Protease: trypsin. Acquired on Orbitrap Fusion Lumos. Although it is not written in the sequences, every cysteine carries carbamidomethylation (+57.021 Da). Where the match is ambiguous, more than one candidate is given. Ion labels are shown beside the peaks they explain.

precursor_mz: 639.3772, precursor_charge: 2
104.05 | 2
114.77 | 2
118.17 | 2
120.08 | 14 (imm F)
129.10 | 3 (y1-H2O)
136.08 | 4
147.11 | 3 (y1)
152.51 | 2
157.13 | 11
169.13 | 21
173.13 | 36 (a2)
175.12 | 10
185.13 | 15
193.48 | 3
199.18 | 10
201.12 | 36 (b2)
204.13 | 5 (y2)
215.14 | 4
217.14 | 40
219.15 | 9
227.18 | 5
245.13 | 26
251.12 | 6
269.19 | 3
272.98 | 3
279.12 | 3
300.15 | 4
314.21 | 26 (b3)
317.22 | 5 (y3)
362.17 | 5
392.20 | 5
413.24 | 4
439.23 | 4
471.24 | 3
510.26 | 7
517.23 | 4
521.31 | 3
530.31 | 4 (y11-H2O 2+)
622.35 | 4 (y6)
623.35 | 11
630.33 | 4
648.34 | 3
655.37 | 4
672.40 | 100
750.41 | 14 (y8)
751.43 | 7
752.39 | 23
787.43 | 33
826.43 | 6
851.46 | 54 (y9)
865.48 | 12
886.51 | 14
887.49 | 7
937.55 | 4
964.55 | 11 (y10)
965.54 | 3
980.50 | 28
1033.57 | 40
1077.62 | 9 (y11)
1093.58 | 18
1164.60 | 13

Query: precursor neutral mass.
M = (m/z − 1.00728) × 2 = 1276.740 Da.

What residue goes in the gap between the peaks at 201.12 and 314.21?
The gap comes to 113.09. The residue that fits is leucine or isoleucine (L/I), residue mass 113.08.

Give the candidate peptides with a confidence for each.
#1 SILITGATGFLGK | 99%

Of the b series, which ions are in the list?
b2 and b3.

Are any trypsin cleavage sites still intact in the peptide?
No.